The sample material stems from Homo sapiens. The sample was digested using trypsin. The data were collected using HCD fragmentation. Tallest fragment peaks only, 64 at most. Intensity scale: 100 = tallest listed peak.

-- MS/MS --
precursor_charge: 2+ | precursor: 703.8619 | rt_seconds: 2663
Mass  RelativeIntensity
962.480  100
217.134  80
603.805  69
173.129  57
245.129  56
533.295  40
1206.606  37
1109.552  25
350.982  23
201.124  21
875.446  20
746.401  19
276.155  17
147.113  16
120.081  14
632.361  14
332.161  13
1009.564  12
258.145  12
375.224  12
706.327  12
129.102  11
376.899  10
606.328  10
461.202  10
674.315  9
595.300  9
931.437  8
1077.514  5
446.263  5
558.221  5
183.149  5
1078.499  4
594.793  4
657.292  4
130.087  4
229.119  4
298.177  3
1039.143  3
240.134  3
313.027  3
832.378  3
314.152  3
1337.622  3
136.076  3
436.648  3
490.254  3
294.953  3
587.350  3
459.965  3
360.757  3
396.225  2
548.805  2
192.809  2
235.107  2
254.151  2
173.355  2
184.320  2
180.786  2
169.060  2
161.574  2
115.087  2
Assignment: SLPFSENVSAVQ(deam)K
Est. probability: 99%
Next best: none in contention
Modified residues: deamidation on Q12
Elemental formula: C62H99N15O22
Monoisotopic mass: 1405.7089 Da
Matched intensity: 81%
Bond coverage: 11 of 12
Protein: Serine/threonine-protein kinase N2 (PKN2, Q16513)
Neutral mass: 1405.709 Da
Residues whose order the peaks leave open: S1-L2
Peaks accounted for:
imm. F 120.081
y1-H2O 129.102
y1-NH3 130.087
y1 147.113
a2 173.129
b2 201.124
internal PF-CO 217.134
internal VQ(deam) 229.119
internal FS 235.107
internal PF 245.129
y2-H2O 258.145
y2 276.155
b3 298.177
internal PFS-H2O 314.152
internal PFS 332.161
y3 375.224
y4 446.263
internal PFSE 461.202
y5 533.295
y11-H2O²⁺ 594.793
y11²⁺ 603.805
y6 632.361
internal PFSENV 674.315
y7 746.401
y8 875.446
y9 962.480
y10 1109.552
y11 1206.606